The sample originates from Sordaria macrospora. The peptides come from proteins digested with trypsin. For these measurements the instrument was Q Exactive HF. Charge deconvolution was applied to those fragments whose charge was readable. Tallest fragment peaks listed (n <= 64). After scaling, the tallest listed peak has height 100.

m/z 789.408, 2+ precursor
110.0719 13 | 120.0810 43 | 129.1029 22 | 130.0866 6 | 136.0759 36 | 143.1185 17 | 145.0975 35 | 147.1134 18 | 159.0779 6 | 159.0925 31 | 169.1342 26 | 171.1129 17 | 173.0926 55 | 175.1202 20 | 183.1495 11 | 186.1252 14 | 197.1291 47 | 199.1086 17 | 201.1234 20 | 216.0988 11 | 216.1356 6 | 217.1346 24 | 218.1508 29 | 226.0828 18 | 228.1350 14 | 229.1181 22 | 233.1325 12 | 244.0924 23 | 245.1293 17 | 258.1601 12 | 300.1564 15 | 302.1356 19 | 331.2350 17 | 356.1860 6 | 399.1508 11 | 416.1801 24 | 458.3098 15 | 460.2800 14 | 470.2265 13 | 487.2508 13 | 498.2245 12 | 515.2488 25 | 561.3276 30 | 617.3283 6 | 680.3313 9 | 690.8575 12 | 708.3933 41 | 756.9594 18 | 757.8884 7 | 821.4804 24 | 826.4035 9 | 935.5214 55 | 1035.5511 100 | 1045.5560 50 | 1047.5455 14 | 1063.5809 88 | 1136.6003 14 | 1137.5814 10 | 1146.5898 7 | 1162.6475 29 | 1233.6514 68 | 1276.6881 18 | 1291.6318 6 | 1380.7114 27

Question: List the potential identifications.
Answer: TAENVQNLFTEIAK
Assignment confidence: almost certain, 99%

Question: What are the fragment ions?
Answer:
ion	m/z
y1	147.11
y2	218.15
y3	331.24
y4	460.28
y5	561.33
y6	708.39
y7	821.48
y8	935.52
y9	1063.58
y10	1162.65
y11	1276.69
b2	173.09
b3	302.14
b4	416.18
b5	515.25
y1-H2O	129.10
y1-NH3	130.09
y2-NH3	201.12
b4-NH3	399.15
b5-NH3	498.22
a2	145.10
a5	487.25
internal EN-CO	216.10
internal EN-H2O	226.08
internal VQ	228.14
internal EN	244.09
immonium F	120.08

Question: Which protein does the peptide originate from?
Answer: GTP-binding protein ypt5 (SMACR_01582, A0A8S9A339), residues 170 to 183.